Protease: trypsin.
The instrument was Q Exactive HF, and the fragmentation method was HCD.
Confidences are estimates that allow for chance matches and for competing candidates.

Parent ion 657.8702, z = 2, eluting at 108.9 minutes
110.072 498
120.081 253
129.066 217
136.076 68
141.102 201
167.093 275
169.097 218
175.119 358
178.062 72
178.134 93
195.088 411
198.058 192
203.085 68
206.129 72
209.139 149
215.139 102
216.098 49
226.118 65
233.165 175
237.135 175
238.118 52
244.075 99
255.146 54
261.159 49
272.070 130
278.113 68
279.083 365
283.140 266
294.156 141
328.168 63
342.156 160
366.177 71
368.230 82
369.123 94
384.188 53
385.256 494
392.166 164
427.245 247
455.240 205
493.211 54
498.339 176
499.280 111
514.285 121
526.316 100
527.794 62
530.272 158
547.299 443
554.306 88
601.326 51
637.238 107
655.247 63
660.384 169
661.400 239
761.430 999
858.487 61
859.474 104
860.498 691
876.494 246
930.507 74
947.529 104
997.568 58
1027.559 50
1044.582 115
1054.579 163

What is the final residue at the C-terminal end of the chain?
It is arginine (R).

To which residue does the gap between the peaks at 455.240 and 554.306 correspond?
Observed difference: 99.066. Matching residue: valine (V). Residue mass: 99.068.

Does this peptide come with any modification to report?
No, none to report.

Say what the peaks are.
175.119 [y1+] | 547.299 [y4+] | 660.384 [y5+] | 761.430 [y6+] | 860.498 [y7+] | 997.568 [y8+] | 499.280 [y8++] | 1054.579 [y9+] | 527.794 [y9++] | 601.326 [y10++] | 261.159 [b2+] | 455.240 [b4+] | 554.306 [b5+] | 530.272 [y4-NH3+] | 233.165 [a2+] | 427.245 [a4+] | 526.316 [a5+] | 167.093 [internal GH-CO] | 195.088 [internal GH] | 209.139 [internal HV-CO] | 215.139 [internal TL] | 226.118 [internal PQ] | 237.135 [internal HV] | 294.156 [internal GHV] | 342.156 [internal FGH] | 110.072 [Imm-H] | 120.081 [Imm-F]

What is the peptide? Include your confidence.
{"LFGHVTLPQFR": "almost certain"}

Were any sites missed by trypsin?
None.

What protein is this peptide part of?
Uncharacterized protein (CHLRE_02g142126v5, A8JDK1), residues 170 to 180.

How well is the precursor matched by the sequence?
Calculated m/z 657.8695 implies an error of +1.1 ppm.